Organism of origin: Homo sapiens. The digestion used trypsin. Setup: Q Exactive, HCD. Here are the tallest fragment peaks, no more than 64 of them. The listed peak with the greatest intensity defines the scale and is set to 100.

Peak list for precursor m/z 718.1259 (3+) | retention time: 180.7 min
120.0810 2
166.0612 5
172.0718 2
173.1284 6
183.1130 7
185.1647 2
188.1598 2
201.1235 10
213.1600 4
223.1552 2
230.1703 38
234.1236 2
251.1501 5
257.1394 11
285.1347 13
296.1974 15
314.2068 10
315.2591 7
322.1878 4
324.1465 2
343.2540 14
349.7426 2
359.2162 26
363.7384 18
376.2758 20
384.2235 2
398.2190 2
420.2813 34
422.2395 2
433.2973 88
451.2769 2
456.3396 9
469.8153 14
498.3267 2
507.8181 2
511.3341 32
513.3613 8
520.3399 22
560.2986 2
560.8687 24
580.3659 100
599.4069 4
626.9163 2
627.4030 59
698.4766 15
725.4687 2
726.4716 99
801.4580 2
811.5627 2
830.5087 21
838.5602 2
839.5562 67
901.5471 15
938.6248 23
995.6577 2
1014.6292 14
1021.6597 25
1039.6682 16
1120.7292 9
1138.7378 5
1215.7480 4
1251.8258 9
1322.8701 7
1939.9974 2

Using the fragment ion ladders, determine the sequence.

Taking the precursor at m/z 718.1259 with its charge of 3+, we get a neutral mass of 2151.356 Da.

y series, C-terminal end first, starting from the mass of water plus a proton (19.018):
y1 376.2758: +357.2580 = K(+229.16)
y2 433.2973: +57.0215 = G
y3 580.3659: +147.0686 = F
y5 830.5087: +250.1428 = maybe H + L/I; order not shown
y6 901.5471: +71.0384 = A
y7 1014.6292: +113.0821 = L/I
Going from the last y ion to the whole peptide (MH+): 1137.73 = a gap, not read here

b ladder from the N-terminus, baseline proton = 1.007:
b1 343.2540: +342.2467 = L/I with the terminal +229.16
b2 456.3396: +113.0856 = L/I
b3 513.3613: +57.0217 = G
b4 627.4030: +114.0417 = N
b5 726.4716: +99.0686 = V
b6 839.5562: +113.0846 = L/I
b7 938.6248: +99.0686 = V
b8 1039.6682: +101.0434 = T
b9 1138.7378: +99.0696 = V
b10 1251.8258: +113.0880 = L/I
b11 1322.8701: +71.0443 = A

Partial sequence: (tmt)-LLGNVLVTVLA[250.1428 Da]FGK(tmt). I and L are not distinguished.

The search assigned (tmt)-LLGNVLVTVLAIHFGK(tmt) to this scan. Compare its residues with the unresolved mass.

- IH: calculated 250.143, observed 250.1428
Calculated mass 2151.355 Da; observed 2151.356 Da.

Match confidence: 99%
Annotated peaks:
376.2758	y1
433.2973	y2
580.3659	y3
359.2162	y4^2
830.5087	y5
901.5471	y6
451.2769	y6^2
1014.6292	y7
507.8181	y7^2
343.2540	b1
456.3396	b2
513.3613	b3
627.4030	b4
726.4716	b5
839.5562	b6
938.6248	b7
1039.6682	b8
1138.7378	b9
1251.8258	b10
1322.8701	b11
1021.6597	b8-18
1120.7292	b9-18
315.2591	a1
599.4069	a4
698.4766	a5
811.5627	a6
172.0718	internal GN
173.1284	internal VT-28
183.1130	internal VT-18
185.1647	internal VL-28
201.1235	internal VT
213.1600	internal VL
223.1552	internal IH-28
251.1501	internal IH
257.1394	internal HF-28
285.1347	internal HF
296.1974	internal LVT-18
314.2068	internal LVT
322.1878	internal AIH
384.2235	internal LGNV
398.2190	internal IHF
120.0810	Imm-F
230.1703	tag ion